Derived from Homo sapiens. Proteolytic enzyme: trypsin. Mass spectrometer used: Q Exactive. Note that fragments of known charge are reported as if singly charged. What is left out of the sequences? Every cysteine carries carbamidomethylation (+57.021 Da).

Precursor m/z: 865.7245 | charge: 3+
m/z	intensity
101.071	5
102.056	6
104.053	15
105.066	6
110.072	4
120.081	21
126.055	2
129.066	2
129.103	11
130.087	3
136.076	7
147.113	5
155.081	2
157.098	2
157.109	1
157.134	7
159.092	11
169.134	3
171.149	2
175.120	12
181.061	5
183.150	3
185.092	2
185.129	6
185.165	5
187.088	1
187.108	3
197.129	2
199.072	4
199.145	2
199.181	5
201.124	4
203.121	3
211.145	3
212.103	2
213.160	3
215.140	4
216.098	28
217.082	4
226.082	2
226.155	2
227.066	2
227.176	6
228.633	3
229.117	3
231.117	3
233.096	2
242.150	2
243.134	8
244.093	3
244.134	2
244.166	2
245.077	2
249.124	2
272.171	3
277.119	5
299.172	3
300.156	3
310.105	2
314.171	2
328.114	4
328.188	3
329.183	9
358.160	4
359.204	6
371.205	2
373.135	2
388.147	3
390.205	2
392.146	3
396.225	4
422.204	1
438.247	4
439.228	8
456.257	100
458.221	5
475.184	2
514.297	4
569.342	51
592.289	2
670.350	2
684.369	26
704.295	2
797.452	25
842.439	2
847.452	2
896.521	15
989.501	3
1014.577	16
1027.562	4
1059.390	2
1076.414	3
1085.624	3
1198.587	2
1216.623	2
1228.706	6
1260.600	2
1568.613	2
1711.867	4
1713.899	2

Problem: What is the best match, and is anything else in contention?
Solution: SQLEDMNEEFEDTMVIDLPPSR - 0.99

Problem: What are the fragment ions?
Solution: 175.120 is y1 | 359.204 is y3 | 456.257 is y4 | 228.633 is y4^2+ | 569.342 is y5 | 684.369 is y6 | 797.452 is y7 | 896.521 is y8 | 1027.562 is y9 | 216.098 is b2 | 329.183 is b3 | 458.221 is b4 | 704.295 is b6 | 1076.414 is b9 | 1568.613 is b13 | 157.109 is y1-H2O | 438.247 is y4-H2O | 439.228 is y4-NH3 | 199.072 is b2-NH3 | 1059.390 is b9-NH3 | 157.098 is internal PS-CO | 183.150 is internal LP-CO | 185.092 is internal PS | 185.165 is internal VI-CO | 201.124 is internal ID-CO | 203.121 is internal MV-CO | 211.145 is internal LP | 213.160 is internal VI | 215.140 is internal LE-CO | 217.082 is internal DT | 226.082 is internal NE-H2O | 227.066 is internal ED-H2O | 229.117 is internal ID | 231.117 is internal MV | 233.096 is internal TM | 242.150 is internal QL | 243.134 is internal LE | 244.093 is internal NE | 245.077 is internal ED | 249.124 is internal EF-CO | 277.119 is internal EF | 328.188 is internal VID | 358.160 is internal LED | 373.135 is internal NEE | 392.146 is internal FED | 101.071 is imm Q | 102.056 is imm E | 104.053 is imm M | 120.081 is imm F

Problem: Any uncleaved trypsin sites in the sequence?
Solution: No missed sites.

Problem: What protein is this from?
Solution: Cohesin subunit SA-1 (STAG1, Q8WVM7), residues 1207 to 1228.